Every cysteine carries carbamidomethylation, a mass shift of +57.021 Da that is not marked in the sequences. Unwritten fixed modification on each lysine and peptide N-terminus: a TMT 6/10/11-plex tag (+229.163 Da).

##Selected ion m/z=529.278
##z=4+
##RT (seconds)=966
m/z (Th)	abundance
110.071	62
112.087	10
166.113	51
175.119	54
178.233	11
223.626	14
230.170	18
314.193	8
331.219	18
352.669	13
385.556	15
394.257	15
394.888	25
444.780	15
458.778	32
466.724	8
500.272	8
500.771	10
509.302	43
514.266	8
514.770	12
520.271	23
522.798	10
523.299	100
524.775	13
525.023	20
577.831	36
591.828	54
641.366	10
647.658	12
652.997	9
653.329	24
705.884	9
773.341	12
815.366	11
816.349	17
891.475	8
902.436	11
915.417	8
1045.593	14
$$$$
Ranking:
  KAEEEHVEEEDRR (almost certain, 99%)
Modifications: only the fixed ones
Calculated monoisotopic mass: 2113.0806 Da
Explained intensity: 69%
Neutral mass: 2113.083 Da
Residues the ladder does not order: K1-E3
Assigned peaks: y1 at 175.119 | y2 at 331.219 | y2^2+ at 166.113 | y3^2+ at 223.626 | y5^2+ at 352.669 | y7^2+ at 466.724 | b3^2+ at 394.257 | b4^2+ at 458.778 | b5 at 1045.593 | b5^2+ at 523.299 | b6^2+ at 591.828 | b6^3+ at 394.888 | b7^2+ at 641.366 | b8^2+ at 705.884 | y2-17 at 314.193 | y6-18 at 815.366 | y6-17 at 816.349 | y7-17 at 915.417 | parent-18^4+ at 524.775 | parent-17^4+ at 525.023 | H immonium at 110.071 | R-17 immonium at 112.087 | intact tag at 230.170

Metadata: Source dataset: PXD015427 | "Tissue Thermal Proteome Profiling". Sample source (organism): Rattus norvegicus. The peptides come from proteins digested with trypsin. Spectra were recorded on Q Exactive using HCD fragmentation.